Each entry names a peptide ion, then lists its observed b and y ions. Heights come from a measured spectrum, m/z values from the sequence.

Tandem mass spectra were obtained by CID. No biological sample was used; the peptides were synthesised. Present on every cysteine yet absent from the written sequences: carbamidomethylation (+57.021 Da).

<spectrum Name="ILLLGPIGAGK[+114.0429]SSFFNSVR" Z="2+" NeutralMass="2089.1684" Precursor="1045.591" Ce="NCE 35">
<ms2>
  <p Mz="340.259" h="100" label="b3"/>
  <p Mz="361.219" h="50" label="y3"/>
  <p Mz="453.344" h="40" label="b4"/>
  <p Mz="475.262" h="120" label="y4"/>
  <p Mz="510.365" h="80" label="b5"/>
  <p Mz="593.304" h="20" label="y9^2"/>
  <p Mz="607.418" h="140" label="b6"/>
  <p Mz="617.880" h="10" label="b12^2"/>
  <p Mz="621.815" h="20" label="y10^2"/>
  <p Mz="622.331" h="260" label="y5"/>
  <p Mz="657.333" h="10" label="y11^2"/>
  <p Mz="685.844" h="180" label="y12^2"/>
  <p Mz="720.502" h="150" label="b7"/>
  <p Mz="734.930" h="80" label="b14^2"/>
  <p Mz="742.386" h="30" label="y13^2"/>
  <p Mz="769.399" h="180" label="y6"/>
  <p Mz="777.523" h="80" label="b8"/>
  <p Mz="790.913" h="589" label="y14^2"/>
  <p Mz="808.464" h="40" label="b15^2"/>
  <p Mz="819.423" h="729" label="y15^2"/>
  <p Mz="848.560" h="130" label="b9"/>
  <p Mz="856.431" h="260" label="y7"/>
  <p Mz="865.485" h="20" label="b16^2"/>
  <p Mz="875.965" h="430" label="y16^2"/>
  <p Mz="905.582" h="50" label="b10"/>
  <p Mz="909.001" h="20" label="b17^2"/>
  <p Mz="932.507" h="430" label="y17^2"/>
  <p Mz="943.463" h="629" label="y8"/>
  <p Mz="958.536" h="10" label="b18^2"/>
  <p Mz="989.049" h="320" label="y18^2"/>
  <p Mz="1147.720" h="170" label="b11"/>
  <p Mz="1185.601" h="130" label="y9"/>
  <p Mz="1234.752" h="60" label="b12"/>
  <p Mz="1242.623" h="739" label="y10"/>
  <p Mz="1313.660" h="270" label="y11"/>
  <p Mz="1321.784" h="40" label="b13"/>
  <p Mz="1370.681" h="999" label="y12"/>
  <p Mz="1468.852" h="50" label="b14"/>
  <p Mz="1483.765" h="40" label="y13"/>
  <p Mz="1580.818" h="460" label="y14"/>
  <p Mz="1615.921" h="40" label="b15"/>
  <p Mz="1637.839" h="559" label="y15"/>
  <p Mz="1729.964" h="30" label="b16"/>
  <p Mz="1750.923" h="50" label="y16"/>
  <p Mz="1816.996" h="20" label="b17"/>
  <p Mz="1864.008" h="10" label="y17"/>
  <p Mz="1916.064" h="40" label="b18"/>
</ms2>
</spectrum>

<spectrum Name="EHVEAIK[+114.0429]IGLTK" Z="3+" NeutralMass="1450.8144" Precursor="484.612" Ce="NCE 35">
<ms2>
  <p Mz="147.113" h="40" label="y1"/>
  <p Mz="248.160" h="130" label="y2"/>
  <p Mz="266.179" h="30" label="y5^2"/>
  <p Mz="267.109" h="40" label="b2"/>
  <p Mz="340.174" h="10" label="b6^2"/>
  <p Mz="361.245" h="100" label="y3"/>
  <p Mz="366.177" h="40" label="b3"/>
  <p Mz="387.248" h="679" label="y6^2"/>
  <p Mz="418.266" h="689" label="y4"/>
  <p Mz="443.790" h="200" label="y7^2"/>
  <p Mz="461.243" h="200" label="b7^2"/>
  <p Mz="495.220" h="150" label="b4"/>
  <p Mz="517.785" h="70" label="b8^2"/>
  <p Mz="531.350" h="999" label="y5"/>
  <p Mz="543.830" h="70" label="y9^2"/>
  <p Mz="546.296" h="30" label="b9^2"/>
  <p Mz="566.257" h="160" label="b5"/>
  <p Mz="593.364" h="330" label="y10^2"/>
  <p Mz="602.838" h="60" label="b10^2"/>
  <p Mz="653.362" h="50" label="b11^2"/>
  <p Mz="661.893" h="190" label="y11^2"/>
  <p Mz="679.341" h="519" label="b6"/>
  <p Mz="773.488" h="190" label="y6"/>
  <p Mz="921.479" h="10" label="b7"/>
</ms2>
</spectrum>

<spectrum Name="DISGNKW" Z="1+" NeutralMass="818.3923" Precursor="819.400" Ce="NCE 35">
<ms2>
  <p Mz="316.150" h="150" label="b3"/>
  <p Mz="333.192" h="340" label="y2"/>
  <p Mz="373.172" h="20" label="b4"/>
  <p Mz="447.235" h="90" label="y3"/>
  <p Mz="487.215" h="609" label="b5"/>
  <p Mz="504.257" h="190" label="y4"/>
  <p Mz="591.289" h="859" label="y5"/>
  <p Mz="615.310" h="380" label="b6"/>
  <p Mz="704.373" h="999" label="y6"/>
</ms2>
</spectrum>

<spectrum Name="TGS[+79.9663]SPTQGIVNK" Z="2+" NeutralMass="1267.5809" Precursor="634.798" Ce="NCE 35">
<ms2>
  <p Mz="261.156" h="300" label="y2"/>
  <p Mz="326.075" h="110" label="b3"/>
  <p Mz="360.224" h="849" label="y3"/>
  <p Mz="413.107" h="50" label="b4"/>
  <p Mz="428.748" h="190" label="y8^2"/>
  <p Mz="472.264" h="70" label="y9^2"/>
  <p Mz="473.308" h="100" label="y4"/>
  <p Mz="510.160" h="30" label="b5"/>
  <p Mz="530.330" h="839" label="y5"/>
  <p Mz="555.763" h="100" label="y10^2"/>
  <p Mz="584.274" h="40" label="y11^2"/>
  <p Mz="611.207" h="80" label="b6"/>
  <p Mz="658.388" h="160" label="y6"/>
  <p Mz="739.266" h="40" label="b7"/>
  <p Mz="759.436" h="100" label="y7"/>
  <p Mz="856.489" h="999" label="y8"/>
  <p Mz="909.371" h="150" label="b9"/>
  <p Mz="943.521" h="180" label="y9"/>
  <p Mz="1008.440" h="120" label="b10"/>
  <p Mz="1110.519" h="30" label="y10"/>
  <p Mz="1122.483" h="290" label="b11"/>
</ms2>
</spectrum>

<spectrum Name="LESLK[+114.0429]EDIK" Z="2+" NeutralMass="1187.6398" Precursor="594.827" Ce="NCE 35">
<ms2>
  <p Mz="243.134" h="290" label="b2"/>
  <p Mz="260.197" h="380" label="y2"/>
  <p Mz="330.166" h="80" label="b3"/>
  <p Mz="373.706" h="20" label="y5^2"/>
  <p Mz="375.224" h="90" label="y3"/>
  <p Mz="430.248" h="20" label="y6^2"/>
  <p Mz="443.250" h="60" label="b4"/>
  <p Mz="465.232" h="90" label="b7^2"/>
  <p Mz="473.764" h="509" label="y7^2"/>
  <p Mz="504.266" h="220" label="y4"/>
  <p Mz="538.285" h="190" label="y8^2"/>
  <p Mz="685.388" h="160" label="b5"/>
  <p Mz="746.404" h="390" label="y5"/>
  <p Mz="814.430" h="80" label="b6"/>
  <p Mz="859.488" h="150" label="y6"/>
  <p Mz="929.457" h="460" label="b7"/>
  <p Mz="946.520" h="999" label="y7"/>
  <p Mz="1042.542" h="260" label="b8"/>
  <p Mz="1075.563" h="30" label="y8"/>
</ms2>
</spectrum>

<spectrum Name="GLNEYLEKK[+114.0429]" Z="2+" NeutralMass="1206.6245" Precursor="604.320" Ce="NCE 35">
<ms2>
  <p Mz="261.156" h="330" label="y1"/>
  <p Mz="285.156" h="80" label="b3"/>
  <p Mz="389.251" h="500" label="y2"/>
  <p Mz="397.724" h="20" label="y5^2"/>
  <p Mz="414.198" h="190" label="b4"/>
  <p Mz="462.245" h="40" label="y6^2"/>
  <p Mz="518.293" h="669" label="y3"/>
  <p Mz="519.267" h="719" label="y7^2"/>
  <p Mz="575.809" h="390" label="y8^2"/>
  <p Mz="577.262" h="270" label="b5"/>
  <p Mz="631.377" h="989" label="y4"/>
  <p Mz="690.346" h="220" label="b6"/>
  <p Mz="794.441" h="999" label="y5"/>
  <p Mz="819.388" h="260" label="b7"/>
  <p Mz="923.483" h="310" label="y6"/>
  <p Mz="947.483" h="170" label="b8"/>
  <p Mz="1037.526" h="150" label="y7"/>
</ms2>
</spectrum>

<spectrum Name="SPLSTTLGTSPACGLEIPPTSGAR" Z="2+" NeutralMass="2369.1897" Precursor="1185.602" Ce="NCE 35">
<ms2>
  <p Mz="587.304" h="10" label="b6"/>
  <p Mz="588.310" h="20" label="y6"/>
  <p Mz="664.835" h="30" label="y13^2"/>
  <p Mz="685.363" h="999" label="y7"/>
  <p Mz="700.388" h="20" label="b7"/>
  <p Mz="798.447" h="90" label="y8"/>
  <p Mz="858.457" h="20" label="b9"/>
  <p Mz="892.454" h="50" label="y18^2"/>
  <p Mz="927.489" h="110" label="y9"/>
  <p Mz="942.978" h="10" label="y19^2"/>
  <p Mz="945.489" h="20" label="b10"/>
  <p Mz="1037.018" h="10" label="y21^2"/>
  <p Mz="1040.573" h="20" label="y10"/>
  <p Mz="1093.560" h="30" label="y22^2"/>
  <p Mz="1097.595" h="50" label="y11"/>
  <p Mz="1113.579" h="20" label="b12"/>
  <p Mz="1257.626" h="50" label="y12"/>
  <p Mz="1273.609" h="10" label="b13"/>
  <p Mz="1425.715" h="250" label="y14"/>
  <p Mz="1443.715" h="10" label="b15"/>
  <p Mz="1512.748" h="120" label="y15"/>
  <p Mz="1572.757" h="50" label="b16"/>
  <p Mz="1613.795" h="60" label="y16"/>
  <p Mz="1670.817" h="130" label="y17"/>
  <p Mz="1685.841" h="390" label="b17"/>
  <p Mz="1782.894" h="40" label="b18"/>
  <p Mz="1783.901" h="80" label="y18"/>
</ms2>
</spectrum>

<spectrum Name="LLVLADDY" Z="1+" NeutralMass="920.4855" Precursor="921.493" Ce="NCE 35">
<ms2>
  <p Mz="326.244" h="130" label="b3"/>
  <p Mz="412.135" h="60" label="y3"/>
  <p Mz="439.328" h="160" label="b4"/>
  <p Mz="483.172" h="60" label="y4"/>
  <p Mz="510.365" h="350" label="b5"/>
  <p Mz="596.256" h="480" label="y5"/>
  <p Mz="625.392" h="380" label="b6"/>
  <p Mz="695.325" h="260" label="y6"/>
  <p Mz="740.419" h="999" label="b7"/>
  <p Mz="808.409" h="80" label="y7"/>
</ms2>
</spectrum>